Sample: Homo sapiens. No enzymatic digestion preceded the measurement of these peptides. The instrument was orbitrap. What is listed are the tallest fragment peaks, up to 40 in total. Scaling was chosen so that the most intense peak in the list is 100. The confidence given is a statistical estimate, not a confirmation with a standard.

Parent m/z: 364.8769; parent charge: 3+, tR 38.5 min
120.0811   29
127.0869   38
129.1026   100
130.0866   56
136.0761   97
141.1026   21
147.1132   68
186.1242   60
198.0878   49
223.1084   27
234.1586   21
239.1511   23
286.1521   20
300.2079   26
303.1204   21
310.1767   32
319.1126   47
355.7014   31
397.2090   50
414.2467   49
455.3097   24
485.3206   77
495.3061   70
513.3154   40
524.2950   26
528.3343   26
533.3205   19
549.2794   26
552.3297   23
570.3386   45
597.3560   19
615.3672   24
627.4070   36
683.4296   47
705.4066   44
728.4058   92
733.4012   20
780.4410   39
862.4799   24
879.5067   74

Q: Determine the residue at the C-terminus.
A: Lysine [K].

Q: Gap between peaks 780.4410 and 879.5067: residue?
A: The residue mass of valine (V) is 99.0684, which matches the gap of 99.0657.

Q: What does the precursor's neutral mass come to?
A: Evaluating 3 × (m/z − 1.00728) gives 1091.609 Da.

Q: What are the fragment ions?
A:
y1-18 129.1026
y1-17 130.0866
Imm-Y 136.0761
y1 147.1132
a2 186.1242
y2 310.1767
y3 397.2090
y6 780.4410
y7-17 862.4799
y7 879.5067

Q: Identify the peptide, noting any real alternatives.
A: NVVRNISYK
ID confidence: near certain
Next best: none close

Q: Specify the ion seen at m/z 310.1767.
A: m/z 310.1767: y2, the last 2 residues (YK), charge 1+.

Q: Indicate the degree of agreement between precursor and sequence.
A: The calculated m/z is 364.8769, so the error is +0.1 ppm.

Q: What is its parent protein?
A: Proteasome subunit beta type-9 (PSMB9, P28065), residues 101 to 109.

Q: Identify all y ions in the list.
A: y1, y2, y3, y6 and y7.